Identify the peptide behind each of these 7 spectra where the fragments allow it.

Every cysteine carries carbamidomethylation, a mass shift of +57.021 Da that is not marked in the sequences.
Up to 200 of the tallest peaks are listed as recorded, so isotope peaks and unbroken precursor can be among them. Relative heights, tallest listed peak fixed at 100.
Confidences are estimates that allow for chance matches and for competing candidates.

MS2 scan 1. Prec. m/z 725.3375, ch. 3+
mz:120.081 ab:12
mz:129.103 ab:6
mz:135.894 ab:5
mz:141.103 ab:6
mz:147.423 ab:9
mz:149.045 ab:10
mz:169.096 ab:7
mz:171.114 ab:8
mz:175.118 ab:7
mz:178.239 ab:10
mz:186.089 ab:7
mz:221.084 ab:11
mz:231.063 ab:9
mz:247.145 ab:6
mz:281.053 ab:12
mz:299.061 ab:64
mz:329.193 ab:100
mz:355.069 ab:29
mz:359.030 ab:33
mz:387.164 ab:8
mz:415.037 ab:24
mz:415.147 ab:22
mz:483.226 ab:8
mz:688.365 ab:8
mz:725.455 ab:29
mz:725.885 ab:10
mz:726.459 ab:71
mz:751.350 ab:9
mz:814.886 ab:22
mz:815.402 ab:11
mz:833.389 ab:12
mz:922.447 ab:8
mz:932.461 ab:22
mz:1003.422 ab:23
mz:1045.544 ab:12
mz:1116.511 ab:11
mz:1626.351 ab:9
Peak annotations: y1 (175.12), b2 (231.06), y3 (329.19), b4-18 (415.15), y7 (751.35), y15^2 (814.89), y9 (1003.42), y10 (1116.51)
Interpretation: DDTTINALDVLHDSGYDPGR [fairly high]

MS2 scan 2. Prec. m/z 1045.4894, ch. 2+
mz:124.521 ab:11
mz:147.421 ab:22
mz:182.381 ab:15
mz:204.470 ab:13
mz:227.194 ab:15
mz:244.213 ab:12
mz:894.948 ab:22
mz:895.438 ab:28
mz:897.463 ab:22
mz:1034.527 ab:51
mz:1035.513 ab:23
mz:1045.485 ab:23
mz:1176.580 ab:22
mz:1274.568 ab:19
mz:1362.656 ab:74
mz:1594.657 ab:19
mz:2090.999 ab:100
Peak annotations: y18^2 (894.95), y9 (897.46), y10 (1034.53), y12 (1176.58), y13-17 (1274.57), y14 (1362.66)
Interpretation: [+42.0106]-MQPSELADAAHAASGNPPQR [fairly high]

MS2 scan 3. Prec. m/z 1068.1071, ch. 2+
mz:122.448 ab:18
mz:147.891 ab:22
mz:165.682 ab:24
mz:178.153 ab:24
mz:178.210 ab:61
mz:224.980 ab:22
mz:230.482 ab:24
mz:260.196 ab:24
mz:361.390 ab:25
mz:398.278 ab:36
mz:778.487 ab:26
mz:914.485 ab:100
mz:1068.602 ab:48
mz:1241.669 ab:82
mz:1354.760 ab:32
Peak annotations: y2 (260.20), y8 (914.49), y11 (1241.67), y12 (1354.76)
Interpretation: AIAGLNLQIAQKPDEVDVLK [low]

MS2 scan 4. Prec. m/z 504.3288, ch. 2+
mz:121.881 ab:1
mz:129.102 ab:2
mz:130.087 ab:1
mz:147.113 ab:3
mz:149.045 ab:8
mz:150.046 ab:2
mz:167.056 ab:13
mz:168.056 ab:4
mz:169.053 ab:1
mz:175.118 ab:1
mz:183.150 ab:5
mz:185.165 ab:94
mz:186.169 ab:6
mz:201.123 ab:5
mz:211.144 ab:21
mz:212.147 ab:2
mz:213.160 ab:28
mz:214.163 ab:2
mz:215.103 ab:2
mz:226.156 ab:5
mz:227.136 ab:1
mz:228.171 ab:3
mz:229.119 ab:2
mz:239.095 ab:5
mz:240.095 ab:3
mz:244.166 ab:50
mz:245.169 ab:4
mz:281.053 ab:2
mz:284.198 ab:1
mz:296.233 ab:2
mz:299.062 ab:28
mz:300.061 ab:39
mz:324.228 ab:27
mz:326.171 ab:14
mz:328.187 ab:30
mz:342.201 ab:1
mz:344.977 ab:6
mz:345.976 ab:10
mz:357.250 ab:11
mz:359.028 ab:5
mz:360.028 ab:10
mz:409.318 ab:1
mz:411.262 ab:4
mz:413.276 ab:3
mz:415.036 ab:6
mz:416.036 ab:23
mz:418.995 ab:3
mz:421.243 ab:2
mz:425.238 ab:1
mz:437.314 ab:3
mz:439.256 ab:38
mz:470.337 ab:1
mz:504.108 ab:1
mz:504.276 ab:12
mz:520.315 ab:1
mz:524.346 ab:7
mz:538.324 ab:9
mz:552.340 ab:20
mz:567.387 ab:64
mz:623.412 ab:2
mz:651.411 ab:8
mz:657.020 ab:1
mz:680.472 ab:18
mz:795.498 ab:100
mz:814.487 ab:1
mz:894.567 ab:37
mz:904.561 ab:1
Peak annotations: y1-18 (129.10), y1-17 (130.09), y1 (147.11), internal IP-28 (183.15), a2 (185.17), a2 iso1 (186.17), internal DI-28 (201.12), internal IP (211.14), internal IP iso1 (212.15), b2 (213.16), b2 iso1 (214.16), internal VD (215.10), y2-18 (226.16), y2-17 (227.14), internal DI (229.12), y2 (244.17), y2 iso1 (245.17), y5^2 (284.20), internal IPL (324.23), internal DIP (326.17), b3 (328.19), y3 (357.25), internal VDIP (425.24), internal IPLL (437.31), internal DIPL (439.26), y4 (470.34), b5-18 (520.32), b5 (538.32), y5 (567.39), a6 (623.41), b6 (651.41), y6 (680.47), y7 (795.50), y8 (894.57)
Interpretation: IVDIPLLPK [high]

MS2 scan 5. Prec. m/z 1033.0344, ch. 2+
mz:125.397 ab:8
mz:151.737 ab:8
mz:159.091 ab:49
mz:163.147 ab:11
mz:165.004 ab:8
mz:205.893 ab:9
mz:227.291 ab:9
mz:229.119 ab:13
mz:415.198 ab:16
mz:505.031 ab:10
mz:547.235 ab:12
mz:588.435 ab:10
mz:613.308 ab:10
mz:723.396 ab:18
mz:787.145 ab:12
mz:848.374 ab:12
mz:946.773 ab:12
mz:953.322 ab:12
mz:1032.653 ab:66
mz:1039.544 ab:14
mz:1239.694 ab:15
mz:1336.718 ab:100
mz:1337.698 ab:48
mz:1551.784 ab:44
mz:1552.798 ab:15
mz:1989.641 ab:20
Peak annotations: imm(W) (159.09), b2 (229.12), b3 (415.20), y6 (723.40), y9 (1039.54), y12 (1336.72), y15 (1551.78), y15 iso1 (1552.80)
Interpretation: VEWVGSAPTVSQTSLNYVK [fairly high]

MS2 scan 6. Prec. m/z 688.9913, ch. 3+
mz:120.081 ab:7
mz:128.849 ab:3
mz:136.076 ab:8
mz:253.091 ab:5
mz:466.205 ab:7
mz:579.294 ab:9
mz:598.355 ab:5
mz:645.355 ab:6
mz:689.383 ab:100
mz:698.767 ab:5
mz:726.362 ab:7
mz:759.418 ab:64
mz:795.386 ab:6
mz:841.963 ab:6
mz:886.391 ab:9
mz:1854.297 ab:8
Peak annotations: imm(F) (120.08), imm(Y) (136.08), b2 (253.09), b4 (466.21), b5 (579.29), b6 (726.36), y6 (759.42), b7 (886.39)
Interpretation: DHVNLFCYEQPSTLWR [fairly high]

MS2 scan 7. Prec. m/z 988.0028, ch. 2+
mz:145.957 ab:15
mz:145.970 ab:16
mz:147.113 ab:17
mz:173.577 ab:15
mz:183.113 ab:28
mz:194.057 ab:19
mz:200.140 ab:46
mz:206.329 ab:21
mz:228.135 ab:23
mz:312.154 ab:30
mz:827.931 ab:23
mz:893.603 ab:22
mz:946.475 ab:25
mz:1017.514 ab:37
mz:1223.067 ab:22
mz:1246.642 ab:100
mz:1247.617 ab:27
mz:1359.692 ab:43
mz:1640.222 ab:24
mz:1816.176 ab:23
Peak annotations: y1 (147.11), a2 (200.14), b2 (228.14), b3-17 (312.15), y8 (946.48), y9 (1017.51), y11 (1246.64), y12 (1359.69)
Interpretation: QVTSEALTQANETLDNLK [fairly high]

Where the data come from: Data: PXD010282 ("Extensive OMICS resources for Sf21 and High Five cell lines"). Species in the dataset: Spodoptera frugiperda and Trichoplusia ni. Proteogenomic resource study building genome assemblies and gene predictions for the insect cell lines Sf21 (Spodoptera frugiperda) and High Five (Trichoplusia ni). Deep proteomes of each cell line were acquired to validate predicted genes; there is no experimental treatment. Proteins were proteolysed with trypsin. These are deconvoluted peaks, so an ion of higher charge, the precursor included, can appear at its 1+ m/z.